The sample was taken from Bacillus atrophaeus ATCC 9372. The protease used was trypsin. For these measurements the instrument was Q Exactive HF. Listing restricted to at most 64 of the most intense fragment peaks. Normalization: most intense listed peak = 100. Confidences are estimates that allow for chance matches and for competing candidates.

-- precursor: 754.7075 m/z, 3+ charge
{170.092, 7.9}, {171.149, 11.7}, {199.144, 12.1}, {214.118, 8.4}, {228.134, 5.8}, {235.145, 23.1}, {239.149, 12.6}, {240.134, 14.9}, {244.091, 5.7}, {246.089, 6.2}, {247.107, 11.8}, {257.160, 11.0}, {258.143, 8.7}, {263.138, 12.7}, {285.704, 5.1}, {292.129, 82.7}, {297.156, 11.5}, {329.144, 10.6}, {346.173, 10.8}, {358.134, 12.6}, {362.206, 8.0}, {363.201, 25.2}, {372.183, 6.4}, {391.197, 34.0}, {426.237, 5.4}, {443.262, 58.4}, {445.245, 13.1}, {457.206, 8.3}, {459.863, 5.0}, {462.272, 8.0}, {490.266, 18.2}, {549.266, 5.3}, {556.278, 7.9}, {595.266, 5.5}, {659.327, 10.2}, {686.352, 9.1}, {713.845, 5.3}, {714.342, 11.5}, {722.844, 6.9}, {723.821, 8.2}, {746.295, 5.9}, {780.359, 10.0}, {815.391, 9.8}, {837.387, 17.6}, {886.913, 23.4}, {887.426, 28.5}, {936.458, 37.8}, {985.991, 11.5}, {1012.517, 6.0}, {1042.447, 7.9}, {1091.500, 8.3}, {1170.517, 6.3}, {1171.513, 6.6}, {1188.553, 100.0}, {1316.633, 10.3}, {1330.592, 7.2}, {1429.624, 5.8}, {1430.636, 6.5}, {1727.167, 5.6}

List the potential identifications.
1. GAYVVVNDQKPFEENEPAQK [99%]

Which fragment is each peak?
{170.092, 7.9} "unassigned", {171.149, 11.7} "int(VV-CO)", {199.144, 12.1} "int(VV)", {214.118, 8.4} "int(VN)", {228.134, 5.8} "unassigned", {235.145, 23.1} "int(YV-CO)", {239.149, 12.6} "unassigned", {240.134, 14.9} "unassigned", {244.091, 5.7} "int(DQ)", {246.089, 6.2} "unassigned", {247.107, 11.8} "unassigned", {257.160, 11.0} "y2-H2O", {258.143, 8.7} "y2-NH3", {263.138, 12.7} "int(YV)", {285.704, 5.1} "unassigned", {292.129, 82.7} "b3", {297.156, 11.5} "int(PAQ)", {329.144, 10.6} "int(VND)", {346.173, 10.8} "unassigned", {358.134, 12.6} "int(NDQ)", {362.206, 8.0} "int(YVV)", {363.201, 25.2} "a4", {372.183, 6.4} "unassigned", {391.197, 34.0} "b4", {426.237, 5.4} "y4-NH3", {443.262, 58.4} "y4", {445.245, 13.1} "unassigned", {457.206, 8.3} "int(VNDQ)", {459.863, 5.0} "unassigned", {462.272, 8.0} "a5", {490.266, 18.2} "b5", {549.266, 5.3} "unassigned", {556.278, 7.9} "unassigned", {595.266, 5.5} "unassigned", {659.327, 10.2} "unassigned", {686.352, 9.1} "y6", {713.845, 5.3} "y12-H2O²⁺", {714.342, 11.5} "y12-NH3²⁺", {722.844, 6.9} "y12²⁺", {723.821, 8.2} "unassigned", {746.295, 5.9} "int(PFEENE)", {780.359, 10.0} "y13²⁺", {815.391, 9.8} "y7", {837.387, 17.6} "y14²⁺", {886.913, 23.4} "y15²⁺", {887.426, 28.5} "unassigned", {936.458, 37.8} "y16²⁺", {985.991, 11.5} "y17²⁺", {1012.517, 6.0} "unassigned", {1042.447, 7.9} "unassigned", {1091.500, 8.3} "y9", {1170.517, 6.3} "unassigned", {1171.513, 6.6} "y10-NH3", {1188.553, 100.0} "y10", {1316.633, 10.3} "y11", {1330.592, 7.2} "unassigned", {1429.624, 5.8} "unassigned", {1430.636, 6.5} "unassigned", {1727.167, 5.6} "unassigned"

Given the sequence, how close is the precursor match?
Calculated m/z 754.7061 implies an error of +1.9 ppm.

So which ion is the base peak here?
The annotation at m/z 1188.553 is y10, which stands for the last 10 residues (PFEENEPAQK), charge 1+.

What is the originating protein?
UDP-N-acetylmuramoylalanine--D-glutamate ligase (murD, A0ABM5LW72), residues 32 to 51.